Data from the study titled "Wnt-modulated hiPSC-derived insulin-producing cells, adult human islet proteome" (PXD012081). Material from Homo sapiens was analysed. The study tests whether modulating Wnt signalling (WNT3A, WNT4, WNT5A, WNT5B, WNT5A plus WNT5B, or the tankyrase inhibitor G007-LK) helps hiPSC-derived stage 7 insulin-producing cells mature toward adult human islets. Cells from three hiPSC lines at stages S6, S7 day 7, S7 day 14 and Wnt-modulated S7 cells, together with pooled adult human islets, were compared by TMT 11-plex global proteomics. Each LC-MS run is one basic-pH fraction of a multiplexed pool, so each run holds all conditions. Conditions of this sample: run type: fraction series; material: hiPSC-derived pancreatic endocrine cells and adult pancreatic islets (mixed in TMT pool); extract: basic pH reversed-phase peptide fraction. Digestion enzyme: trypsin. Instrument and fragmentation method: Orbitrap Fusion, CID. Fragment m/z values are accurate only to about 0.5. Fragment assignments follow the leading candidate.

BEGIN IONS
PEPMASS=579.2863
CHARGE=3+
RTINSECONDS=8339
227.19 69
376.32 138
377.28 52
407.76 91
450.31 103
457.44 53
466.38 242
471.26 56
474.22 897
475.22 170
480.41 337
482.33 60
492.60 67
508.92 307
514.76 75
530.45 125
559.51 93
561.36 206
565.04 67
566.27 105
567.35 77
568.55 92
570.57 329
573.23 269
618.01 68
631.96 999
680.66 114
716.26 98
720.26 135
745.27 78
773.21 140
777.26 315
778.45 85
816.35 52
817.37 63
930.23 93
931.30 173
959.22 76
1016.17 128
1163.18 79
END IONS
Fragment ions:
474.22,y4
573.23,y5 +V
720.26,y6 +F
777.26,y7 +G
482.33,y8++ +W
530.45,b2 +[TMT6plex]-NW
716.26,b4 +GE
773.21,b5 +G
959.22,b6 +W
480.41,b6++
1016.17,b7 +G
508.92,b7++
631.96,b9++ +FV
680.66,b10++ +P
566.27,y10-H2O++
471.26,b6-H2O++
745.27,a5
475.22,y4 M+1
778.45,y7 M+1
What it could be:
* [TMT6plex]-NWGEGWGFVPSDR 0.99
Formula: C77[13C]4H111N20[15N]O22
Calculated monoisotopic mass: 1734.8317 Da
Explained intensity: 66%
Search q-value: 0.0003
Order taken from the database: N1-W2, G3-E4, S11-R13